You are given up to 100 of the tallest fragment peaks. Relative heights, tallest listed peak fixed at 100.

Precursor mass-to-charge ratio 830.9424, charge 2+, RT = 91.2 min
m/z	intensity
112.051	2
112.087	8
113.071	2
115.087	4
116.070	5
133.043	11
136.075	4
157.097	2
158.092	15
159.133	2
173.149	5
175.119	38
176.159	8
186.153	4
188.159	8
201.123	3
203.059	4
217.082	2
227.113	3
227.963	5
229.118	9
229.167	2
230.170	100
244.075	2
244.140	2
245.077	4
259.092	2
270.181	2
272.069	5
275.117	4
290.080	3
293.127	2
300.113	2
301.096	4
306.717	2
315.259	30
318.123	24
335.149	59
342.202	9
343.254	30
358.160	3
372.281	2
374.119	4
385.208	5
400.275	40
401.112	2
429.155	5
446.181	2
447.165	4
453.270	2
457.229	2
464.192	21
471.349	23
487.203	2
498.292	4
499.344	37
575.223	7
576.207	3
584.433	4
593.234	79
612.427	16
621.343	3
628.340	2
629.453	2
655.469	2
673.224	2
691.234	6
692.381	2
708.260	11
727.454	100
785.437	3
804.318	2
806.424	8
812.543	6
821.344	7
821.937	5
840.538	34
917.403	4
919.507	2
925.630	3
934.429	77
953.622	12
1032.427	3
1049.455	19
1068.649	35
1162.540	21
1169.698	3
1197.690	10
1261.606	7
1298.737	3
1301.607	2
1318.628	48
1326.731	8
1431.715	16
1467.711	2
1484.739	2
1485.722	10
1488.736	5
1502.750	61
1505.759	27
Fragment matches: 112.087 (imm(R-NH3)) | 133.043 (imm(C(cam))) | 157.097 (internal GV) | 158.092 (y1-NH3) | 175.119 (y1) | 201.123 (internal LD-CO) | 217.082 (internal DE-CO) | 229.118 (internal LD) | 230.170 (whole tag) | 245.077 (internal DE) | 259.092 (internal EE) | 270.181 (internal GVL) | 272.069 (internal EC[Carbamidomethyl]-H2O) | 290.080 (internal EC[Carbamidomethyl]) | 315.259 (a1) | 318.123 (y2-NH3) | 335.149 (y2) | 342.202 (internal LDL) | 343.254 (b1) | 358.160 (internal LDE) | 372.281 (a2) | 374.119 (internal DEE) | 385.208 (internal GVLD) | 400.275 (b2) | 446.181 (y3-H2O) | 447.165 (y3-NH3) | 457.229 (internal DLLD) | 464.192 (y3) | 471.349 (a3) | 487.203 (internal LDEE) | 499.344 (b3) | 575.223 (y4-H2O) | 576.207 (y4-NH3) | 584.433 (a4) | 593.234 (y4) | 612.427 (b4) | 691.234 (y5-NH3) | 708.260 (y5) | 727.454 (b5) | 804.318 (y6-NH3) | 812.543 (a6) | 821.344 (y6) | 821.937 (p-H2O++) | 840.538 (b6) | 917.403 (y7-NH3) | 925.630 (a7) | 934.429 (y7) | 953.622 (b7) | 1032.427 (y8-NH3) | 1049.455 (y8) | 1068.649 (b8) | 1162.540 (y9) | 1169.698 (a9) | 1197.690 (b9) | 1261.606 (y10) | 1298.737 (a10) | 1301.607 (y11-NH3) | 1318.628 (y11) | 1326.731 (b10)
Peptide call: [TMT6plex]-LGVLDLLDEEC[Carbamidomethyl]R (0.99)
Modifications: a TMT 6/10/11-plex tag on the N-terminus and carbamidomethylation on C11 | Monoisotopic mass: 1659.8705 Da | Precursor mass error: -0.1 ppm | Bond coverage: 11 of 11 | Residues whose order the peaks leave open: none

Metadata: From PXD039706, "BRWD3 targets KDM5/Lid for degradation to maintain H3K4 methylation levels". Sample species: Drosophila melanogaster. Sample conditions: material: embryos; time: 18-24 h after egg laying; extract: anti-HA immunoprecipitation; mixed conditions: BRWD3-HA IP and Oregon-R control IP, 3 replicates each. Protease used: trypsin. The measurements used Orbitrap Fusion as the mass spectrometer and HCD for fragmentation.